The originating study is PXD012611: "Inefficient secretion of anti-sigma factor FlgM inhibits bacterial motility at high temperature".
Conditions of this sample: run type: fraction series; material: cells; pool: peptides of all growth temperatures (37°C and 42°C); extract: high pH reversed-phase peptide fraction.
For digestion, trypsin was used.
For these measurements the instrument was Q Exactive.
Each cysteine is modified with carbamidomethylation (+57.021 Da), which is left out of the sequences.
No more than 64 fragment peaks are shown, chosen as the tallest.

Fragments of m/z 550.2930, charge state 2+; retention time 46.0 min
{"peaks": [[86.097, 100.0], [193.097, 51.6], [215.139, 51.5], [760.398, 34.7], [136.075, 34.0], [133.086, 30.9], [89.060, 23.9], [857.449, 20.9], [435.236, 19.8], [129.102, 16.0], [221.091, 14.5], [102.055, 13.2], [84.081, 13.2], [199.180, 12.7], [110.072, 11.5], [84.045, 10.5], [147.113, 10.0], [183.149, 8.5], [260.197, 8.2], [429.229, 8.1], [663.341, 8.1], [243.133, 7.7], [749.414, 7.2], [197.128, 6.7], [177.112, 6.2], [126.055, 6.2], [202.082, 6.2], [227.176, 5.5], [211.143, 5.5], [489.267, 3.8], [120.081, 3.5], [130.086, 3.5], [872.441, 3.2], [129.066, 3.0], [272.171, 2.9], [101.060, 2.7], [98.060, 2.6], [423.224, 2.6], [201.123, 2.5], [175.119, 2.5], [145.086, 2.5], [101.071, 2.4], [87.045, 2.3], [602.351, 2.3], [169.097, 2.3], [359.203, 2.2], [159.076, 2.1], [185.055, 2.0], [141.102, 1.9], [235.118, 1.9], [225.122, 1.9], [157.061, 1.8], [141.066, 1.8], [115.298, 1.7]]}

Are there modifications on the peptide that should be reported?
No reportable modification.

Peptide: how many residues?
9 amino acid residues.

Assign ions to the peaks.
175.119 y1; 272.171 y2; 435.236 y3; 663.341 y5; 760.398 y6; 857.449 y7; 429.229 y7++; 243.133 b2; 225.122 b2-H2O; 102.055 a1; 215.139 a2; 183.149 int(IP-CO); 211.143 int(IP); 423.224 int(PPLD); 84.045 imm. E-H2O; 86.097 imm. L/I; 136.075 imm. Y

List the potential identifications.
EIPPLDYPR (high, 99%)

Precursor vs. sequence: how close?
Calculated m/z: 550.2928; error: +0.4 ppm.

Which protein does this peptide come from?
tRNA-dihydrouridine(20/20a) synthase (dusA, Q8X5V6), residues 202 to 210.

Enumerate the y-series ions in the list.
y1, y2, y3, y5, y6 and y7.